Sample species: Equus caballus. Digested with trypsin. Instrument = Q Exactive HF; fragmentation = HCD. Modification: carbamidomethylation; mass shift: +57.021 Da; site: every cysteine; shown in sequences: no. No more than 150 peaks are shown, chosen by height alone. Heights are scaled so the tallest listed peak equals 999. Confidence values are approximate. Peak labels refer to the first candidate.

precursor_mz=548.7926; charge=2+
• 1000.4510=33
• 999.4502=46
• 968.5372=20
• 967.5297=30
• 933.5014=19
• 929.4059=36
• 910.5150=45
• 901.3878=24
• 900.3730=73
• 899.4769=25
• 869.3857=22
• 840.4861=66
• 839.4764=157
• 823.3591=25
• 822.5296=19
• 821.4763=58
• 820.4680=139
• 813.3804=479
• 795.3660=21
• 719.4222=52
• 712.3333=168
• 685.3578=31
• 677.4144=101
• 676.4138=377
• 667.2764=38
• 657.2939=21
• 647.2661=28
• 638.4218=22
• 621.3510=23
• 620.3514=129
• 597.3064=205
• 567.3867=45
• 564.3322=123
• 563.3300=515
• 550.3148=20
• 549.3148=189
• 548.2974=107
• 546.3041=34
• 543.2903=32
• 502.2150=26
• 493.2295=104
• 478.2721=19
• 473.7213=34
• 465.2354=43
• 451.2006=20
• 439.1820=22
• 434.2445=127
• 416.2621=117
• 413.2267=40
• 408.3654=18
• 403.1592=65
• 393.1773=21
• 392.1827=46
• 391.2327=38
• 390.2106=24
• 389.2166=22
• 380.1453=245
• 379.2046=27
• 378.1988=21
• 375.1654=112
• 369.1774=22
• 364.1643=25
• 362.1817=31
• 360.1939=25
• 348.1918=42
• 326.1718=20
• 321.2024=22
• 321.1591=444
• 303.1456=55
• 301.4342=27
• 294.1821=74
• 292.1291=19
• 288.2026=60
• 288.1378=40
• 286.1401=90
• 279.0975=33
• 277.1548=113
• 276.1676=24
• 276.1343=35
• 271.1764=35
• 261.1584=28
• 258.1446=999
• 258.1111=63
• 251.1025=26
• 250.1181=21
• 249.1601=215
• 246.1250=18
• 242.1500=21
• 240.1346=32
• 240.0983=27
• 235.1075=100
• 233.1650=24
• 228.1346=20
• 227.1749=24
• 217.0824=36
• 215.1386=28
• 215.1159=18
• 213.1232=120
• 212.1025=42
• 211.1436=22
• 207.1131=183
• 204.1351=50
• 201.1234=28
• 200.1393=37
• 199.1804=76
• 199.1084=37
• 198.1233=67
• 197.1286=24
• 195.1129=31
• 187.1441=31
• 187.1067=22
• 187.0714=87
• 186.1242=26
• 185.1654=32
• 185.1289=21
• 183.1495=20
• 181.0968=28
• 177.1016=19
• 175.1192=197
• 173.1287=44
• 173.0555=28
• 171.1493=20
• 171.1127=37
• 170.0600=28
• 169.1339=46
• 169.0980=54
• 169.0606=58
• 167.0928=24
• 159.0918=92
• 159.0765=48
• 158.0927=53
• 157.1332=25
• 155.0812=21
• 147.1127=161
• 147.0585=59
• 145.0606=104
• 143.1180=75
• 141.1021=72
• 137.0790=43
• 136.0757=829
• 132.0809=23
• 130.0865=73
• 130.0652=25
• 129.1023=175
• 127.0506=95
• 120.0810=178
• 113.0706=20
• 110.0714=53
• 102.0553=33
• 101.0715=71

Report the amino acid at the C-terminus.
Arginine [R].

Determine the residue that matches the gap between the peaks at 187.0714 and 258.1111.
For a gap of 71.0397, the match is alanine (A), with residue mass 71.0371.

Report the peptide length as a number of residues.
Residues: 9.

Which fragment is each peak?
y1	175.1192
y2	288.2026
y3	416.2621
y4	563.3300
y5	676.4138
y6	839.4764
y7	910.5150
y8	967.5297
b2	187.0714
b3	258.1111
y1-NH3	158.0927
y2-NH3	271.1764
y4-NH3	546.3041
b2-H2O	169.0606
b3-H2O	240.0983
b4-H2O	403.1592
a1	102.0553
a2	159.0765
internal GAY	292.1291
internal AYL	348.1918
internal LFQ	389.2166
imm Q	101.0715
imm F	120.0810
imm Y	136.0757
imm Y 13C	137.0790
y4 13C	564.3322
y5 13C	677.4144
y6 13C	840.4861
y8 13C	968.5372

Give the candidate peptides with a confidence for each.
EGAYLFQLR
Conf.: very strong, 99%
Competing matches: nothing close